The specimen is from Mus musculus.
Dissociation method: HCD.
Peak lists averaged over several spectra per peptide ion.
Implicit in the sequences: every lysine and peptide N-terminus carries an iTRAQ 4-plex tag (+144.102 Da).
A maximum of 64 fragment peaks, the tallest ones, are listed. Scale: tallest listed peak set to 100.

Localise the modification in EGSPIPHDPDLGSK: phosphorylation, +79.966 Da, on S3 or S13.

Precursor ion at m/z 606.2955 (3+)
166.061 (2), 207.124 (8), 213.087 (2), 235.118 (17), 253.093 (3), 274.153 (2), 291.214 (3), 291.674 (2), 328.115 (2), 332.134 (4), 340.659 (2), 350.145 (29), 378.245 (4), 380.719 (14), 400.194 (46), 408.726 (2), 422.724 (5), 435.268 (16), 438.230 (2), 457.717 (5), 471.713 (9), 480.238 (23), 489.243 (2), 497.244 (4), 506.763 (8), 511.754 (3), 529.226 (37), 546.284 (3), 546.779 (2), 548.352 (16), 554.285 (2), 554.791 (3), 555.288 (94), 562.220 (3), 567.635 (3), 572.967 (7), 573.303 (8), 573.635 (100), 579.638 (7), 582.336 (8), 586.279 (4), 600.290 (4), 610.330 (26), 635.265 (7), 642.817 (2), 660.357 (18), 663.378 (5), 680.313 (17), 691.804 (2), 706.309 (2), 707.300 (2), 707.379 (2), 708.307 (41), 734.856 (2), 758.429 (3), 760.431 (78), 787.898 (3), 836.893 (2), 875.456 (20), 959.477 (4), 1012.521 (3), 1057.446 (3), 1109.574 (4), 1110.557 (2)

Putting the modification on S3 matches y9++ at 555.288, b5+ at 708.307 and y6+ at 760.431; putting it on S13 does not. The answer is S3, corresponding to EGS(ph)PIPHDPDLGSK.

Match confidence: 99%
Fragment annotation:
207.124,internal-PH-CO
213.087,internal-DP
235.118,internal-PH
253.093,internal-HD
274.153,b1+
291.214,y1+
328.115,internal-DPD
350.145,internal-PHD
378.245,y2+
380.719,y6++
400.194,b3-H3PO4+
422.724,b7-H3PO4++
435.268,y3+
438.230,y7++
471.713,b7++
480.238,b8-H3PO4++
497.244,b4-H3PO4+
506.763,y8++
529.226,b8++
546.284,y9-H2O++
546.779,y9-NH3++
548.352,y4+
555.288,y9++
562.220,internal-PHDPD
573.635,precursor-H3PO4+++
586.279,b10-H3PO4++
600.290,precursor-H2O+++
610.330,b5-H3PO4+
635.265,b10++
642.817,b11-H3PO4++
660.357,y11++
663.378,y5+
680.313,a5+
691.804,b11++
707.379,b6-H3PO4+
708.307,b5+
734.856,y12-H2O++
760.431,y6+
875.456,y7+
959.477,b8-H3PO4+
1012.521,y8+
1057.446,b8+
1109.574,y9+